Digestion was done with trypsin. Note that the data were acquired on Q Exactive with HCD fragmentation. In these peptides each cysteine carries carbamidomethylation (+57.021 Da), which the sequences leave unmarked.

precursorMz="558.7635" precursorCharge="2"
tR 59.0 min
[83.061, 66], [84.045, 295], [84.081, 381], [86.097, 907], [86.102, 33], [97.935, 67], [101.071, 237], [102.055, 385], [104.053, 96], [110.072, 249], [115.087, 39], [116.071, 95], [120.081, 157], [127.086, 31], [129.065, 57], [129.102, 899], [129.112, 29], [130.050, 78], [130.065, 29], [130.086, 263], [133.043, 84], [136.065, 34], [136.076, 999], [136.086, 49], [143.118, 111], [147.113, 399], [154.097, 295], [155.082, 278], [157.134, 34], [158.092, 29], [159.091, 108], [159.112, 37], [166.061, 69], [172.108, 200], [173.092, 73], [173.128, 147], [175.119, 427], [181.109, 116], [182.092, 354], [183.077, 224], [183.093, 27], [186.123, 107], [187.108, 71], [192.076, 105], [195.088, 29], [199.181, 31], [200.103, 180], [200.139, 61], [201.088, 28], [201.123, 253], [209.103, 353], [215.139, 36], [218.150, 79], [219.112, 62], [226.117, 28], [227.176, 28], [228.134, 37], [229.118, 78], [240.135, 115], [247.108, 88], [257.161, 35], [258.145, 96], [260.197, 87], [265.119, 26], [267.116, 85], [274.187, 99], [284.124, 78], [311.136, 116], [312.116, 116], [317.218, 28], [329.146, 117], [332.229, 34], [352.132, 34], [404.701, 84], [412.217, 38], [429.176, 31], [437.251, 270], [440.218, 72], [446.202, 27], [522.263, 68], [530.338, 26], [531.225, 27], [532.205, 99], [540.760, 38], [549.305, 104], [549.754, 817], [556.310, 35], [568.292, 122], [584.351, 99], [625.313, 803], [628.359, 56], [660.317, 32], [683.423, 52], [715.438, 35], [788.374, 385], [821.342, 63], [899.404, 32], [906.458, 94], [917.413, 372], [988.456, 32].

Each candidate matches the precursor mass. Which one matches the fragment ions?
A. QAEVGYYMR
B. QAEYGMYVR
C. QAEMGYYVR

Answer: B
Match counts for b and y ions: 6 for A, 10 for B and 8 for C.

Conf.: almost certain, 99%
Assignments:
- 136.076: immonium Y
- 549.754: precursor-H2O 2+
- 625.313: y5
- 175.119: y1
- 102.055: immonium E
- 788.374: y6
- 917.413: y7
- 182.092: b2-H2O
- 84.045: immonium E-H2O
- 437.251: y3
- 101.071: a1
- 183.077: b2-NH3
- 172.108: a2
- 200.103: b2
- 568.292: y4
- 329.146: b3
- 311.136: b3-H2O
- 312.116: b3-NH3
- 532.205: b5-NH3
- 274.187: y2
- 104.053: immonium M
- 173.092: AE-CO internal
- 257.161: y2-NH3
- 352.132: YGM internal
- 899.404: y7-H2O
- 988.456: y8
- 158.092: y1-NH3
- 129.112: immonium R
- 201.088: AE internal
- 531.225: b5-H2O